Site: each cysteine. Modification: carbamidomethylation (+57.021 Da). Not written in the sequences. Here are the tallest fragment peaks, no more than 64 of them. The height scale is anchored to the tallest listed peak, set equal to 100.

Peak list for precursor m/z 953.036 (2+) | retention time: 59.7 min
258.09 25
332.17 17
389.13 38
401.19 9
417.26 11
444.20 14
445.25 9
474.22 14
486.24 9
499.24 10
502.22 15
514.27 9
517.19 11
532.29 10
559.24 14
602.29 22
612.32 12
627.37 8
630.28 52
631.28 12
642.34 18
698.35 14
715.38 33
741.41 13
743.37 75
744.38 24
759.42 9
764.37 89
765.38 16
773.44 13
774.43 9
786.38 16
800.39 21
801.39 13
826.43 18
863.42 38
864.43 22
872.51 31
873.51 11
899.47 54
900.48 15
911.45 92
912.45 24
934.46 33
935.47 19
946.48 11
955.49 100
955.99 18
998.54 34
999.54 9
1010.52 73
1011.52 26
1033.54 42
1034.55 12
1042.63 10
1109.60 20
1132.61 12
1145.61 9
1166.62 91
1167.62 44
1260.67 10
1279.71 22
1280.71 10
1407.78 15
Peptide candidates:
  FALISLQVVAPLEYWR - 90%
Matched intensity: 20% | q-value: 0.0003 | Observed mass: 1904.057 Da
Marked peaks: y_6 (863.42), y_7 (934.46), y_8 (1033.54), y_8^2 (517.19), y_9 (1132.61), y_10 (1260.67), b_3 (332.17), b_5 (532.29), b_7 (773.44), b_8 (872.51), b_10 (1042.63), b_5-18 (514.27), b_6-18 (627.37), a_4 (417.26), y_6 13C (864.43), b_8 13C (873.51), y_7 13C (935.47), y_8 13C (1034.55)

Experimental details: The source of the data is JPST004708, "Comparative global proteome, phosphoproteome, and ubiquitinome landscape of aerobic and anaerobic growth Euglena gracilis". The specimen is from Euglena gracilis. Experimental condition: strain: NIES-48; material: cells; treatment: anaerobic (sealed, dark, no shaking, 2 days); medium: nitrogen-free modified Cramer-Myers medium pH 3.5; extract: K-epsilon-GG ubiquitin remnant peptide enrichment; method: timsTOF HT, 60 min gradient, DDA. The digest was prepared with trypsin. Fragment masses are of low resolution, good to about 0.5 m/z.